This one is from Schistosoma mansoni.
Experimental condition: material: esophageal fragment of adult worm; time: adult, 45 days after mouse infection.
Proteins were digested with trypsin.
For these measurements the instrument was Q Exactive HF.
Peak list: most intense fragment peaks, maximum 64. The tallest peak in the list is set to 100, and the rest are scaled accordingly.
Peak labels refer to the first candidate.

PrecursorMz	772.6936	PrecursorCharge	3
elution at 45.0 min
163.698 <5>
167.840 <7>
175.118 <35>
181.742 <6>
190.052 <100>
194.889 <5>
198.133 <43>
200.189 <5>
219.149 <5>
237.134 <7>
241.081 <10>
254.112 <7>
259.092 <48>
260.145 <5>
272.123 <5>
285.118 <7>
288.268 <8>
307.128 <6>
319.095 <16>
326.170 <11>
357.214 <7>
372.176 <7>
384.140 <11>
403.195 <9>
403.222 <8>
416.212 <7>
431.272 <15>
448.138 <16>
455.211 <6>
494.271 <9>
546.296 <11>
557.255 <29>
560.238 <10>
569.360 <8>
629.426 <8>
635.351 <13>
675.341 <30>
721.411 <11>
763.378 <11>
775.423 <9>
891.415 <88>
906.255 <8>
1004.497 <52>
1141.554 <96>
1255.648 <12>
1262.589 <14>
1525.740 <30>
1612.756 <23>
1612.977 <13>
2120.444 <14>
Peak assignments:
175.118: y1
431.272: y3
546.296: y4
675.341: y5
891.415: y7
1004.497: y8
1141.554: y9
1525.740: y13
763.378: y13 2+
190.052: b1
319.095: b2
448.138: b3
384.140: b3-CH4SO
241.081: internal EE-H2O
254.112: internal PSS-H2O
259.092: internal EE
272.123: internal PSS
372.176: internal EEI
635.351: internal PSSIHI
Proposed peptide: [+42.0106]-M[+15.9949]EEITEPSSIHITDEDQKR
Est. probability: 99%
Modifications: acetylation on the N-terminus and oxidation on M1 | Calculated mass: 2315.0587 Da | Share of listed intensity explained: 65% | Bonds covered: 11 of 18 | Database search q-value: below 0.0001 | Residues whose order the peaks leave open: I4-E6, P7-I10, T13-D14, Q17-K18